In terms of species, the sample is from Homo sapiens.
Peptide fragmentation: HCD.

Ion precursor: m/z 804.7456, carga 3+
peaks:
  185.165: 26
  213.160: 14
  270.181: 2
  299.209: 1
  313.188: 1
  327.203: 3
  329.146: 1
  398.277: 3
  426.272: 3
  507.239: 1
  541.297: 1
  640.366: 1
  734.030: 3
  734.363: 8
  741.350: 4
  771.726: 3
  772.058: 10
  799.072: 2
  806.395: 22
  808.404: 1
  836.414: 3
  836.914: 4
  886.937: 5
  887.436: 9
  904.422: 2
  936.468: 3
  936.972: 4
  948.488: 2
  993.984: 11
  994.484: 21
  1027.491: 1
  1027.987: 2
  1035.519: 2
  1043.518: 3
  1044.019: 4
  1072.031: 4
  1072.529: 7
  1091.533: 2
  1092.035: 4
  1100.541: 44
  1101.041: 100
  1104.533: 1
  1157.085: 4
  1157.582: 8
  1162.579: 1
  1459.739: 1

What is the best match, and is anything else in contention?
#1 VLGGVDVTGPHLYSIYPHGSTDK	near certain, 99%

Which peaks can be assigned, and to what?
185.165 a2, 213.160 b2, 270.181 b3, 299.209 a4, 327.203 b4, 329.146 int GGVD, 398.277 a5, 426.272 b5, 507.239 y5, 541.297 b6, 640.366 b7, 734.030 y21+++, 741.350 y7, 771.726 y22+++, 799.072 p-NH3+++, 836.414 y15++, 836.914 y15++ isotope, 886.937 y16++, 887.436 y16++ isotope, 904.422 y8, 936.468 y17++, 936.972 y17++ isotope, 993.984 y18++, 994.484 y18++ isotope, 1043.518 y19++, 1044.019 y19++ isotope, 1072.031 y20++, 1072.529 y20++ isotope, 1091.533 y21-H2O++, 1092.035 y21-NH3++, 1100.541 y21++, 1101.041 y21++ isotope, 1104.533 y10, 1157.085 y22++, 1157.582 y22++ isotope